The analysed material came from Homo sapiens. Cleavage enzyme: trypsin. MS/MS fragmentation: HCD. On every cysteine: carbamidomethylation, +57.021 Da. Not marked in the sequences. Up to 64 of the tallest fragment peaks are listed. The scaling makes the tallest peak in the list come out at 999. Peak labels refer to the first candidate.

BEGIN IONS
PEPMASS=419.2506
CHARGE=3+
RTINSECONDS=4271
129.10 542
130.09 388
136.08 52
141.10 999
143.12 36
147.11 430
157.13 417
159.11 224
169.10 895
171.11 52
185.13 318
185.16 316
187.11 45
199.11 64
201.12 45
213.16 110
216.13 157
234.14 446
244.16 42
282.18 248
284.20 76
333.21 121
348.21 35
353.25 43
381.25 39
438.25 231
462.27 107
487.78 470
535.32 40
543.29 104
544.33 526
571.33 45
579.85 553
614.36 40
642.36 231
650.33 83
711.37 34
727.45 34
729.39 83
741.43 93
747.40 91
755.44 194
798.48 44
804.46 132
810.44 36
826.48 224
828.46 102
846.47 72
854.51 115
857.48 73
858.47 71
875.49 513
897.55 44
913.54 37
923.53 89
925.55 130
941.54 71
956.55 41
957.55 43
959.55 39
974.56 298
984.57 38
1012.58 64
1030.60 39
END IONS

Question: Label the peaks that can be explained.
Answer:
147.11,y1
234.14,y2
333.21,y3
804.46,y7
875.49,y8
438.25,y8++
974.56,y9
487.78,y9++
544.33,y10++
579.85,y11++
169.10,b2
282.18,b3
381.25,b4
348.21,b7++
923.53,b9
462.27,b9++
129.10,y1-H2O
130.09,y1-NH3
216.13,y2-H2O
857.48,y8-H2O
858.47,y8-NH3
956.55,y9-H2O
535.32,y10-H2O++
571.33,y11-NH3++
141.10,a2
353.25,a4
143.12,internal-VA-CO
157.13,internal-AL-CO
159.11,internal-VS-CO
171.11,internal-VA
185.13,internal-AL
185.16,internal-LV-CO
187.11,internal-VS
213.16,internal-LV
284.20,internal-ALV
957.55,y9-H2O M+1

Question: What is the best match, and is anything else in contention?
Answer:
#1 PALVASRVEVSK - firm

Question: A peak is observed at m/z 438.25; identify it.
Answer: It is y8++ at m/z 438.25: the last 8 residues (ASRVEVSK), charge 2+.

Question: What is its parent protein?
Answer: Carbamoyl-phosphate synthase [ammonia], mitochondrial (CPS1, P31327), residues 413 to 424.

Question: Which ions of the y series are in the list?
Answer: y1, y2, y3, y7, y8, y9, y10 and y11.

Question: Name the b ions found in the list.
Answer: b2, b3, b4, b7 and b9.